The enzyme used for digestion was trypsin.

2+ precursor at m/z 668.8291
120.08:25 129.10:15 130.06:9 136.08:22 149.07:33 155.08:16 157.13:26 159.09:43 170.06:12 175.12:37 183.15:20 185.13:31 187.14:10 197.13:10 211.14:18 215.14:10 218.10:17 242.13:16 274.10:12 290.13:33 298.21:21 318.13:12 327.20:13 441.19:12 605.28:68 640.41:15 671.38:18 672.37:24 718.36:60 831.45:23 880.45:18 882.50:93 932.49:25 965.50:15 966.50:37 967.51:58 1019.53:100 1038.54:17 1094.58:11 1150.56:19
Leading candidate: WMSTLLGC(cam)AAAR (prob. 99%)
Monoisotopic mass: 1335.6428 Da; Mass error: +0.7 ppm; Share of listed intensity explained: 39%; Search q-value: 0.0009; Observed mass: 1335.644 Da
Peak labels:
| m/z | ion |
|---|---|
| 159.09 | immonium W |
| 175.12 | y1 |
| 290.13 | a2 |
| 318.13 | b2 |
| 605.28 | y6 |
| 718.36 | y7 |
| 831.45 | y8 |
| 932.49 | y9 |
| 1019.53 | y10 |
| 1150.56 | y11 |